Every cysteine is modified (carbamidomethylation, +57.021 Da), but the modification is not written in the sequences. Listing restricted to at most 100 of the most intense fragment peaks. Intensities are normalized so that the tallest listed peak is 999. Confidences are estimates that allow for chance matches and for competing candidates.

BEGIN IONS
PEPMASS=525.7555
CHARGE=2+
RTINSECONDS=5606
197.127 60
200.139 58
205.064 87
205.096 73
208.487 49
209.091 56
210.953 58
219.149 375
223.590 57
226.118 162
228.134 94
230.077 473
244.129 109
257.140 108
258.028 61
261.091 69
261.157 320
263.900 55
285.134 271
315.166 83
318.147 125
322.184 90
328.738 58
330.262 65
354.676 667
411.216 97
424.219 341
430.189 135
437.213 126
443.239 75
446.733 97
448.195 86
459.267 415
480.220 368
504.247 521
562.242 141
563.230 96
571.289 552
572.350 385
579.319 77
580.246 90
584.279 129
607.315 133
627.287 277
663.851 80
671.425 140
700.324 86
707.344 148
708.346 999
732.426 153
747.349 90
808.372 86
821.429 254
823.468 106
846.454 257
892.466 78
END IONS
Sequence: (+43.01)-DAIHFYNK
Reliability: 0.99
Next best: -
Modifications: carbamylation on the N-terminus | Elemental formula: C48H67N13O14 | Calculated mass: 1049.4930 Da | Mass error: +3.2 ppm | Explained intensity: 53% | Neutral mass: 1049.496 Da
Assignments:
- b2, 230.077
- y2-NH3, 244.129
- HF-CO internal, 257.140
- y2, 261.157
- HF internal, 285.134
- a3, 315.166
- AIH internal, 322.184
- y5 2+, 354.676
- y6 2+, 411.216
- y3, 424.219
- y7 2+, 446.733
- HFY internal, 448.195
- b4, 480.220
- HFYN internal, 562.242
- y4, 571.289
- b5, 627.287
- y5, 708.346
- y6, 821.429
- y7, 892.466

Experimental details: Sample species: Homo sapiens. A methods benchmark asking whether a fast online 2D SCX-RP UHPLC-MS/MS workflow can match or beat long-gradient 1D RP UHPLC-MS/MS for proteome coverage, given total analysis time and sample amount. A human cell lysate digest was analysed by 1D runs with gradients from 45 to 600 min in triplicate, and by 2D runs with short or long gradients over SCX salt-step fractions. Sample details: material: cell lysate tryptic digest; method: 1D RP UHPLC-MS/MS, 360 min gradient. For digestion, trypsin was used. Peptides were fragmented with HCD.